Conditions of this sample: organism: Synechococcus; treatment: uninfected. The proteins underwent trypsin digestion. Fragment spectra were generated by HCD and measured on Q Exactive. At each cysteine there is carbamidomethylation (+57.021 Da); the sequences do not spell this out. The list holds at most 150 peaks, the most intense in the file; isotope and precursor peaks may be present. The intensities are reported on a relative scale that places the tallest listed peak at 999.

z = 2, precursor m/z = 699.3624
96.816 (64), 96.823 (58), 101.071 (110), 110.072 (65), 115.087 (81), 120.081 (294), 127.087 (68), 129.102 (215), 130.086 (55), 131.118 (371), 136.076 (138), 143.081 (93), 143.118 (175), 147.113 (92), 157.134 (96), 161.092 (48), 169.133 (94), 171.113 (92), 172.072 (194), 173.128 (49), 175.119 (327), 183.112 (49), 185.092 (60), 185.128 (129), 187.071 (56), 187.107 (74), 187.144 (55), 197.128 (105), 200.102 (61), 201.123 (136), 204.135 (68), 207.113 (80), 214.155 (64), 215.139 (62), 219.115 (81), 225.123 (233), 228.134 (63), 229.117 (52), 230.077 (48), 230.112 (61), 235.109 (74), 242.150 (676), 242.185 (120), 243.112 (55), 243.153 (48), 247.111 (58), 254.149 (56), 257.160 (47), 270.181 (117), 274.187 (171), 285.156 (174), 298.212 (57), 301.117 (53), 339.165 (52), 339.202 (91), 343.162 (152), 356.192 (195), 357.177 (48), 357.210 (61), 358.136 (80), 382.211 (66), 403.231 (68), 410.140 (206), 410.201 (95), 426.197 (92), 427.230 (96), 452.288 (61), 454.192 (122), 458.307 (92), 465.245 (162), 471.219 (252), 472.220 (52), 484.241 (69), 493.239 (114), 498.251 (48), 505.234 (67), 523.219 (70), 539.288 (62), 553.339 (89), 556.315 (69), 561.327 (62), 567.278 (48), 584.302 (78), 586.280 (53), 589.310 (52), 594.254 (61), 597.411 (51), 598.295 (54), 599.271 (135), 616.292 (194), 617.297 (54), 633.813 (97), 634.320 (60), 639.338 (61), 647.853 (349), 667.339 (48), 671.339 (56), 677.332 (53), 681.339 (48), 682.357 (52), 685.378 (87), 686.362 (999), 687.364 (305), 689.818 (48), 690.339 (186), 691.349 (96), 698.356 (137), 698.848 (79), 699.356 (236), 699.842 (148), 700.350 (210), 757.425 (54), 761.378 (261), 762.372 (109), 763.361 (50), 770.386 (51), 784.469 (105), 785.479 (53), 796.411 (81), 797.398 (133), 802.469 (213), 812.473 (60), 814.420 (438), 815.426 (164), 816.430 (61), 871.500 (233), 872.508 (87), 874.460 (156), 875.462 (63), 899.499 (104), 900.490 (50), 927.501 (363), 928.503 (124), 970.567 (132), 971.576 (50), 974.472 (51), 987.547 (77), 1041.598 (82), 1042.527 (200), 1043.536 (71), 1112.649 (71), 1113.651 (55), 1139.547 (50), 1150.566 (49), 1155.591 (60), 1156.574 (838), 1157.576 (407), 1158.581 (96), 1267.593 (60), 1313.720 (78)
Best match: LQNDIQPWQ[Deamidated]VR - 0.98
Modifications: deamidation on Q9
Explained intensity: 42%
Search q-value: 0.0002
Stretches of unproven order: L1-Q2
Fragment assignments: 101.071 = immonium Q, 175.119 = y_1, 214.155 = a_2, 225.123 = b_2-NH3, 242.150 = b_2, 243.153 = b_2 iso1, 257.160 = y_2-NH3, 274.187 = y_2, 339.165 = b_3-NH3, 339.202 = internal IQP, 343.162 = internal NDI, 356.192 = b_3, 357.177 = internal DIQ, 358.136 = internal QND, 403.231 = y_3, 454.192 = b_4-NH3, 471.219 = b_4, 472.220 = b_4 iso1, 567.278 = b_5-NH3, 584.302 = b_5, 589.310 = y_4, 633.813 = y_10-H2O++, 634.320 = y_10-H2O++ iso1, 686.362 = y_5, 687.364 = y_5 iso1, 699.356 = parent++, 797.398 = y_6-NH3, 814.420 = y_6, 815.426 = y_6 iso1, 816.430 = y_6 iso2, 927.501 = y_7, 928.503 = y_7 iso1, 1042.527 = y_8, 1043.536 = y_8 iso1, 1139.547 = y_9-NH3, 1156.574 = y_9, 1157.576 = y_9 iso1, 1158.581 = y_9 iso2